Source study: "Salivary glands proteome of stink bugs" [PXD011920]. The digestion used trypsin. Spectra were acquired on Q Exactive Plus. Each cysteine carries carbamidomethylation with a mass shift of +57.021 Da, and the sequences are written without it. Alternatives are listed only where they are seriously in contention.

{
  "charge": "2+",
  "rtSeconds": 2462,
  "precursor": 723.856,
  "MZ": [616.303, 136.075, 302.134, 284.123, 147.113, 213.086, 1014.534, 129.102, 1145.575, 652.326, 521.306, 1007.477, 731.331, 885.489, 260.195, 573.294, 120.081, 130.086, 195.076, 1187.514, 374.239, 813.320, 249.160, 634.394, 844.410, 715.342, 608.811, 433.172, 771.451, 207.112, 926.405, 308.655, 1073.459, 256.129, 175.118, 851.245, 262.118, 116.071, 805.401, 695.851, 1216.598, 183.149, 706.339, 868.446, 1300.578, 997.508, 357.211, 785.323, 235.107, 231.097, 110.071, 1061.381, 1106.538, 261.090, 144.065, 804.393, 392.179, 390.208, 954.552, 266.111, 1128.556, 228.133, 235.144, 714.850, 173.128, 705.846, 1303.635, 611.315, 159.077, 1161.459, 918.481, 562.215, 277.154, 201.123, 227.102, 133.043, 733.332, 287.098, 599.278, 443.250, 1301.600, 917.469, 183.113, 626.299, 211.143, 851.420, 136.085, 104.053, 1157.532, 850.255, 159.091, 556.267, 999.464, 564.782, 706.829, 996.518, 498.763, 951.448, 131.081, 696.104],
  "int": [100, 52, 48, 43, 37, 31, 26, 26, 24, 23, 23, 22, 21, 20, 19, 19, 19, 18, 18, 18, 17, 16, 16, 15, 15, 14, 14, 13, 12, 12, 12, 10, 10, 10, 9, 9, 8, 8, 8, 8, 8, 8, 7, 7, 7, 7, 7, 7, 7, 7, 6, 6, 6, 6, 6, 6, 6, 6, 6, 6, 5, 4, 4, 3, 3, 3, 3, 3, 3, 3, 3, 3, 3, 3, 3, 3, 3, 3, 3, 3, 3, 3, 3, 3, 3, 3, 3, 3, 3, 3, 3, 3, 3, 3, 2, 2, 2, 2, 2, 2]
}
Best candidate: [Acetyl]-TSAMENHLFNLK
Probability correct: 0.99
Lower-ranked matches: none found
PTMs: acetylation on the N-terminus; Chemical formula: C63H99N17O20S; Bond coverage: 11 of 11; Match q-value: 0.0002; Measured neutral mass: 1445.697 Da; Residues the ladder does not order: none
Peak identities: 104.053 (imm. M); 110.071 (imm. H); 116.071 (a1); 120.081 (imm. F); 129.102 (y1-H2O); 130.086 (y1-NH3); 131.081 (int(SA-CO)); 144.065 (b1); 147.113 (y1); 159.077 (int(SA)); 213.086 (b2-H2O); 228.133 (int(NL)); 231.097 (b2); 260.195 (y2); 261.090 (int(ME)); 262.118 (int(FN)); 284.123 (b3-H2O); 302.134 (b3); 357.211 (y3-NH3); 374.239 (y3); 433.172 (b4); 443.250 (y7++); 498.763 (y8-H2O++); 521.306 (y4); 562.215 (b5); 564.782 (y9-NH3++); 573.294 (y9++); 608.811 (y10++); 634.394 (y5); 652.326 (y11++); 714.850 (parent-H2O++); 715.342 (parent-NH3++); 771.451 (y6); 785.323 (a7); 813.320 (b7); 885.489 (y7); 926.405 (b8); 996.518 (y8-H2O); 997.508 (y8-NH3); 1014.534 (y8); 1073.459 (b9); 1128.556 (y9-NH3); 1145.575 (y9); 1187.514 (b10); 1216.598 (y10); 1300.578 (b11); 1303.635 (y11)